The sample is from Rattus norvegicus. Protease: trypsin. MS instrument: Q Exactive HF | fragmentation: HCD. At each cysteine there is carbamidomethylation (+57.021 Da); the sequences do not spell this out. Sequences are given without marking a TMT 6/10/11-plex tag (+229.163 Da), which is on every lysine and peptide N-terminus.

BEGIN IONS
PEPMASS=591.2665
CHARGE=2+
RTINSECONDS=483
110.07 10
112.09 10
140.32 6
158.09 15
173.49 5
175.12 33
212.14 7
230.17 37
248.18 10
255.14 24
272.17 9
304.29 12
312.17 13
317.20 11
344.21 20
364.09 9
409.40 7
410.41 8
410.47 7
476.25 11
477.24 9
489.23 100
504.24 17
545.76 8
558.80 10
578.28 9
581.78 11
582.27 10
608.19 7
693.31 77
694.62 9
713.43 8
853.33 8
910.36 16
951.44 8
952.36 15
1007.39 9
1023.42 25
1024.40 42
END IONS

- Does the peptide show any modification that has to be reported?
  Nope.

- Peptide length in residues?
  Residues: 8.

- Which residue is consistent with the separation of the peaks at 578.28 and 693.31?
  They sit 115.03 apart, and that matches aspartate (D) (residue mass 115.03).

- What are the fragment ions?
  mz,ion
489.23,y4
693.31,b4
230.17,intact tag
175.12,y1
255.14,y2-NH3
910.36,b6
158.09,y1-NH3
312.17,y3-NH3
317.20,b1
112.09,immonium R-NH3
582.27,prec-H2O++
578.28,b3
272.17,y2
477.24,b2

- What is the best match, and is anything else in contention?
  SCTDCGPR (99%)

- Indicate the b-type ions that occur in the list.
  b1, b2, b3, b4 and b6.

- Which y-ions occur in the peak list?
  y1, y2 and y4.